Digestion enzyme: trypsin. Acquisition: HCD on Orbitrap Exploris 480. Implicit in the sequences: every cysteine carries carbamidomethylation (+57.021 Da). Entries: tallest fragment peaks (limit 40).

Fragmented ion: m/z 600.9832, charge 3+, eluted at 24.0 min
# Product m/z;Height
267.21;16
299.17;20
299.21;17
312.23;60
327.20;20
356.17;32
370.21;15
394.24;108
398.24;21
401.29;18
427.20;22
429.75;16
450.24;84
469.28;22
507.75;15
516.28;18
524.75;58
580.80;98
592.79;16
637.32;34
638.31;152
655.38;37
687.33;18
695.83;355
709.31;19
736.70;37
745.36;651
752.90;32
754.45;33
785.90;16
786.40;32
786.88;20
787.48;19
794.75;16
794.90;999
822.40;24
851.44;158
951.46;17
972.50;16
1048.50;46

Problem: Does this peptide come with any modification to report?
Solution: None.

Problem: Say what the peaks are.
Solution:
y3 +LLR: 401.29
y6 +TRE: 787.48
y6 2+: 394.24
y8 2+ +ED: 516.28
y9 2+ +E: 580.80
y10 2+ +D: 638.31
y11 2+ +D: 695.83
y12 2+ +V: 745.36
y13 2+ +V: 794.90
y14 2+ +L: 851.44
b3 +VLV: 312.23
y13-H2O 2+: 785.90

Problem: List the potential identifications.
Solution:
1) VLVVDDEEDTRELLR (0.99)

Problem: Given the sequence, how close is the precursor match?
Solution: +0.7 ppm, based on a calculated m/z of 600.9828.

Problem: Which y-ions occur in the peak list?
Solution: y3, y6, y8, y9, y10, y11, y12, y13 and y14.

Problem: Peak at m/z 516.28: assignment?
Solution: That peak, m/z 516.28, is y8 2+: the last 8 residues (EDTRELLR), charge 2+.

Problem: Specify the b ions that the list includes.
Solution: b3.